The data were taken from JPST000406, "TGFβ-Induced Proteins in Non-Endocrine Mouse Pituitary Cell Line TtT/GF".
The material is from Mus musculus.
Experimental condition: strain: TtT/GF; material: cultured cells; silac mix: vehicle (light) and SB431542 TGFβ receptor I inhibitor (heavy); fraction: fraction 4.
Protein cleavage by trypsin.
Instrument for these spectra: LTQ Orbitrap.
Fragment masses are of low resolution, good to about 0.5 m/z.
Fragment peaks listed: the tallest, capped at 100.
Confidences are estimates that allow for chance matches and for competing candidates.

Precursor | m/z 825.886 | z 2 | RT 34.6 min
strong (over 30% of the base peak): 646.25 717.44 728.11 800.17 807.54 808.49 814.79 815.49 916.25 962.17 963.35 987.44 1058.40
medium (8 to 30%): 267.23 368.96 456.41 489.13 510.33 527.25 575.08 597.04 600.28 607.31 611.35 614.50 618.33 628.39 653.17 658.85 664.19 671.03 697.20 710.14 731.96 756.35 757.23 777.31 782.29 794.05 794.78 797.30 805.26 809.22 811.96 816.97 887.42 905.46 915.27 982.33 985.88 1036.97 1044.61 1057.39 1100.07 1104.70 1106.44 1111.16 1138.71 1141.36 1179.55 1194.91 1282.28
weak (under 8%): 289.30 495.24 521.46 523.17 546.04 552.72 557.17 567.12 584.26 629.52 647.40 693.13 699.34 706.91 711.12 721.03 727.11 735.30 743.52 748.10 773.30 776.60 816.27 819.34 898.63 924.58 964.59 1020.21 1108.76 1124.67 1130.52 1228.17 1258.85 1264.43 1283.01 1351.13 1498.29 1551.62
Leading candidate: GTSFEAAATSGGSASSEK[Label:13C(6)]
Assignment confidence: very strong
Close rivals: n/a
Chemical formula: C60[13C]6H105N19O30
Intensity explained: 35%
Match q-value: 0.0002
From protein: Electron transfer flavoprotein subunit alpha, mitochondrial (Etfa, Q99LC5)
Location: 170-187
Protein's organism: Mus musculus
Measured neutral mass: 1649.757 Da
Annotated peaks: 916.25 = y10, 987.44 = y11, 815.49 = y9, 1058.40 = y12, 728.11 = y8, 646.25 = b7-18, 671.03 = y7, 1282.28 = b15, 575.08 = b6-18, 797.30 = y17^2 or y9-18, 527.25 = y5, 664.19 = b7, 1106.44 = b13-18, 816.97 = precursor-18^2, 653.17 = y7-18, 368.96 = y3, 647.40 = b7-18 M+1, 1264.43 = b15-18, 735.30 = b8